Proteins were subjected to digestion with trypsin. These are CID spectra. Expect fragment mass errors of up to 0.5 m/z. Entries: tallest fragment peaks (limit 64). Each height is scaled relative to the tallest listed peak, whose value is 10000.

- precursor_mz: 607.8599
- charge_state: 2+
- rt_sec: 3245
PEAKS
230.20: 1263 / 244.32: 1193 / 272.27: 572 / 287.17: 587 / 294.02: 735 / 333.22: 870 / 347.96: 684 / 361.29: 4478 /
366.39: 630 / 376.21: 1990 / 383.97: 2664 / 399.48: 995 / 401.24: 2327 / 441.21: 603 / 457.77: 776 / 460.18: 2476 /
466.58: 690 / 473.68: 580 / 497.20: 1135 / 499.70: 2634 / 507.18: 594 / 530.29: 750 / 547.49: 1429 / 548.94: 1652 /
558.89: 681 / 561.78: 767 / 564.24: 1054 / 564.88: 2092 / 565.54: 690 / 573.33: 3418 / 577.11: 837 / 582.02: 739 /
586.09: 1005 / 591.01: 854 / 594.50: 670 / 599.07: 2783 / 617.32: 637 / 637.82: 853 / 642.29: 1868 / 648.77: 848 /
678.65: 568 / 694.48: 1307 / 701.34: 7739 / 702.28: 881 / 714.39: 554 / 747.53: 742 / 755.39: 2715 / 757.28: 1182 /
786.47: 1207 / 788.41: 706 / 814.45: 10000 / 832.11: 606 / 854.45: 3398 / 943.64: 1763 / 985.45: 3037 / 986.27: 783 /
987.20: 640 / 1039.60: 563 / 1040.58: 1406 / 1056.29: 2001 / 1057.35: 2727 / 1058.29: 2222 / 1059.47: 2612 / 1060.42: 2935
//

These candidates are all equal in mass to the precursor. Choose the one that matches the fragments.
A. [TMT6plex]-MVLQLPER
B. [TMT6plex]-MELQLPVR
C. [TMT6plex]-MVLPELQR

Which one? A, [TMT6plex]-MVLQLPER.

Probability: 0.99
Ion assignments:
m/z 287.17: y2-NH3+
m/z 333.22: a1+
m/z 361.29: b1+
m/z 401.24: y3+
m/z 460.18: b2+
m/z 497.20: y4-NH3+
m/z 573.33: b3+
m/z 599.07: p-H2O++
m/z 642.29: y5+
m/z 701.34: b4+
m/z 702.28: b4+ iso1
m/z 755.39: y6+
m/z 786.47: a5+
m/z 814.45: b5+
m/z 854.45: y7+
m/z 1040.58: b7+